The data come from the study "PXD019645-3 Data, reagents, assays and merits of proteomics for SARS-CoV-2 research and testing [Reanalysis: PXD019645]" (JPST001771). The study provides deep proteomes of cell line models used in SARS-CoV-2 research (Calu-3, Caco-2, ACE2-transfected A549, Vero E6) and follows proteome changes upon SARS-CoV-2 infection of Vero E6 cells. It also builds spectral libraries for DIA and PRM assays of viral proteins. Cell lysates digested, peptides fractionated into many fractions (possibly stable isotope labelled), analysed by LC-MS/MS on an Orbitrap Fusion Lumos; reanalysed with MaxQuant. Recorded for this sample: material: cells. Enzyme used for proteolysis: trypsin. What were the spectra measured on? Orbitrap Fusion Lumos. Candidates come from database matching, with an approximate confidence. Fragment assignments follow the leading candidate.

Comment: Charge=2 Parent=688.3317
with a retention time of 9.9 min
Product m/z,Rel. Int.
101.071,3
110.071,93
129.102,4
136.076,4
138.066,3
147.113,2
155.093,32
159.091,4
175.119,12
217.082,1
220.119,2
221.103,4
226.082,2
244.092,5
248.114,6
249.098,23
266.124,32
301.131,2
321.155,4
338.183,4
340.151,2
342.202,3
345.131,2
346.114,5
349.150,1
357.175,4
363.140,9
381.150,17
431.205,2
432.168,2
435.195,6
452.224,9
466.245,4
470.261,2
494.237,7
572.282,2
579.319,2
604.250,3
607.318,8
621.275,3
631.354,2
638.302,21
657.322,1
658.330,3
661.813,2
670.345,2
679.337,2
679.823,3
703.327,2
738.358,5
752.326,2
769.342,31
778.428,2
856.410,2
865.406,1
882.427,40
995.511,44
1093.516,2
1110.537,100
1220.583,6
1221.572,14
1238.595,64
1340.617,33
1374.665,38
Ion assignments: imm(Q) (101.071); imm(H) (110.071); imm(Y) (136.076); imm(W) (159.091); y1 (175.119); internal QD (244.092); b2-H2O (248.114); b2-NH3 (249.098); b2 (266.124); internal WN (301.131); y2-NH3 (321.155); y2 (338.183); internal DIL (342.202); internal QDI (357.175); b3-H2O (363.140); b3 (381.150); internal MWN (432.168); y3-NH3 (435.195); y3 (452.224); internal QDIL (470.261); b4 (494.237); a5 (579.319); b5 (607.318); y4-NH3 (621.275); y4 (638.302); p-NH3 2+ (679.823); b6 (738.358); y5 (769.342); y6-NH3 (865.406); y6 (882.427); y7 (995.511); y8-NH3 (1093.516); y8 (1110.537); y9-H2O (1220.583); y9-NH3 (1221.572); y9 (1238.595)
Best candidate: HQDILMWNYR
Confidence: 0.99
PTMs: none
Theoretical neutral mass: 1374.6503 Da
Precursor error: -1.0 ppm
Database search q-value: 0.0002
Residues whose order the peaks leave open: none